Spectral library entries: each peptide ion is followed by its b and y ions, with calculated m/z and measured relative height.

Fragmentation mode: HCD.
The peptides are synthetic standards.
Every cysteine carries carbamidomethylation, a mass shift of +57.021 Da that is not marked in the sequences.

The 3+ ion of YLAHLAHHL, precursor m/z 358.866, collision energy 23
132.102 = 3 = y1
136.078 = 100 = imm Y
243.129 = 1 = b4 2+
269.161 = 18 = y2
277.155 = 5 = b2
295.674 = 3 = y5 2+
364.204 = 41 = y6 2+
399.722 = 86 = y7 2+
403.719 = 2 = b7 2+
406.220 = 7 = y3
456.264 = 86 = y8 2+
472.248 = 1 = b8 2+
477.257 = 15 = y4
485.251 = 4 = b4
590.341 = 20 = y5
598.335 = 1 = b5
669.372 = 1 = b6
727.400 = 4 = y6
798.437 = 1 = y7
806.431 = 2 = b7

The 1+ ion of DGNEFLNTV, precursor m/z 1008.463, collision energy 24
219.134 = 2 = y2
287.099 = 8 = b3
333.177 = 6 = y3
416.141 = 26 = b4
446.261 = 16 = y4
563.210 = 70 = b5
593.329 = 22 = y5
676.294 = 100 = b6
722.372 = 5 = y6
790.337 = 43 = b7
836.415 = 2 = y7
891.384 = 80 = b8

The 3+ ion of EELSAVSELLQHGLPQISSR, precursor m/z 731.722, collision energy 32
175.119 = 5 = y1
259.092 = 61 = b2
262.151 = 4 = y2
344.193 = 8 = y6 2+
349.183 = 16 = y3
372.177 = 6 = b3
459.209 = 1 = b4
462.267 = 9 = y4
497.775 = 17 = y9 2+
530.246 = 2 = b5
561.804 = 5 = y10 2+
590.326 = 4 = y5
618.346 = 15 = y11 2+
674.888 = 18 = y12 2+
687.378 = 94 = y6
739.410 = 12 = y13 2+
782.926 = 100 = y14 2+
800.462 = 15 = y7
832.460 = 68 = y15 2+
857.484 = 64 = y8
867.979 = 47 = y16 2+
911.495 = 72 = y17 2+
968.037 = 33 = y18 2+
994.543 = 61 = y9
1032.558 = 2 = y19 2+
1122.601 = 29 = y10
1235.686 = 13 = y11
1348.770 = 4 = y12
1477.812 = 1 = y13
1564.844 = 2 = y14

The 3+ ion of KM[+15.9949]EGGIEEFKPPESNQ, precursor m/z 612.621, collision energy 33
147.076 = 100 = y1
261.119 = 7 = y2
276.138 = 5 = b2
348.151 = 2 = y3
381.179 = 2 = b7 2+
405.180 = 2 = b3
462.202 = 1 = b4
519.223 = 18 = b5
538.256 = 1 = y9 2+
574.247 = 2 = y5
631.808 = 4 = b11 2+
632.307 = 31 = b6
671.299 = 22 = y6
744.856 = 5 = b13 2+
761.350 = 12 = b7
788.372 = 6 = b14 2+
799.394 = 4 = y7
845.393 = 5 = b15 2+
854.380 = 5 = y15 2+
890.392 = 7 = b8
946.463 = 4 = y8
1037.461 = 7 = b9
1075.505 = 1 = y9
1165.556 = 3 = b10

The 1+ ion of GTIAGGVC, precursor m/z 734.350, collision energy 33
159.076 = 4 = b2
179.048 = 100 = y1
272.160 = 12 = b3
278.117 = 26 = y2
335.138 = 9 = y3
343.198 = 9 = b4
392.160 = 17 = y4
457.241 = 7 = b6
463.197 = 11 = y5
556.309 = 5 = b7

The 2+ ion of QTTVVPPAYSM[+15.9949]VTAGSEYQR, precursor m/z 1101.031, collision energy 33
175.119 = 3 = y1
230.114 = 17 = b2
331.161 = 11 = b3
430.230 = 25 = b4
529.298 = 9 = b5
595.283 = 2 = y4
739.337 = 6 = y6
788.359 = 9 = y14 2+
810.374 = 5 = y7
836.885 = 100 = y15 2+
911.422 = 9 = y8
1010.490 = 4 = y9
1157.526 = 1 = y10
1244.558 = 5 = y11
1407.621 = 3 = y12
1575.711 = 2 = y14
1672.764 = 23 = y15

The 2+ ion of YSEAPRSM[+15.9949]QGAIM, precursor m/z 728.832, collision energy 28
150.058 = 22 = y1
251.103 = 32 = b2
263.142 = 67 = y2
334.180 = 1 = y3
380.145 = 23 = b3
391.201 = 1 = y4
451.182 = 27 = b4
503.744 = 3 = y9 2+
519.260 = 3 = y5
533.735 = 5 = b9 2+
539.263 = 4 = y10 2+
562.245 = 53 = b10 2+
597.764 = 100 = b11 2+
603.784 = 1 = y11 2+
647.300 = 2 = y12 2+
654.306 = 19 = b12 2+
704.336 = 6 = b6
791.368 = 3 = b7
909.428 = 2 = y8
938.404 = 9 = b8
1006.481 = 48 = y9
1066.462 = 11 = b9
1077.518 = 15 = y10
1123.484 = 10 = b10
1194.521 = 98 = b11
1206.561 = 9 = y11
1293.593 = 5 = y12
1307.605 = 9 = b12

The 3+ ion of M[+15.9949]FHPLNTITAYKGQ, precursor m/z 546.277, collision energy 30
147.076 = 38 = y1
204.098 = 2 = y2
332.193 = 25 = y3
334.174 = 4 = y6 2+
378.679 = 10 = b6 2+
429.202 = 17 = b7 2+
432.170 = 19 = b3
495.256 = 39 = y4
536.268 = 6 = b9 2+
566.293 = 29 = y5
642.307 = 10 = b5
667.341 = 100 = y6
745.394 = 2 = y13 2+
756.350 = 22 = b6
780.425 = 3 = y7
857.397 = 54 = b7
970.482 = 3 = b8

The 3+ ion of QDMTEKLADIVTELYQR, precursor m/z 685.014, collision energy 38
175.119 = 22 = y1
244.093 = 12 = b2
303.178 = 10 = y2
375.133 = 4 = b3
405.211 = 3 = y6 2+
466.241 = 31 = y3
516.737 = 2 = b9 2+
579.325 = 50 = y4
605.224 = 3 = b5
708.367 = 34 = y5
733.319 = 2 = b6
809.415 = 100 = y6
846.403 = 3 = b7
908.484 = 38 = y7
917.440 = 3 = b8
1021.568 = 9 = y8
1032.467 = 9 = b9
1136.595 = 10 = y9
1207.632 = 9 = y10
1320.716 = 3 = y11

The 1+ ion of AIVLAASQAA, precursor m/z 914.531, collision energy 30
185.128 = 25 = b2
284.197 = 100 = b3
289.151 = 4 = y3
376.183 = 4 = y4
397.281 = 46 = b4
447.220 = 3 = y5
468.318 = 61 = b5
539.355 = 38 = b6
626.387 = 11 = b7
754.446 = 5 = b8
825.483 = 10 = b9

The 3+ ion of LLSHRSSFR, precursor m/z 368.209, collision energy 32
175.119 = 17 = y1
227.175 = 3 = b2
322.187 = 1 = y2
326.680 = 4 = y5 2+
395.209 = 11 = y6 2+
409.219 = 4 = y3
438.725 = 100 = y7 2+
495.267 = 71 = y8 2+
496.251 = 23 = y4

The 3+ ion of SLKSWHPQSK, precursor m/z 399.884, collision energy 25
147.113 = 5 = y1
201.123 = 17 = b2
230.132 = 33 = y4 2+
234.145 = 10 = y2
298.661 = 5 = y5 2+
362.203 = 5 = y3
370.198 = 20 = b6 2+
391.701 = 3 = y6 2+
416.250 = 2 = b4
435.217 = 27 = y7 2+
459.256 = 90 = y4
482.754 = 5 = b8 2+
499.264 = 100 = y8 2+
526.270 = 5 = b9 2+
555.806 = 7 = y9 2+
596.315 = 8 = y5
602.330 = 2 = b5
739.389 = 10 = b6
782.394 = 3 = y6
869.426 = 12 = y7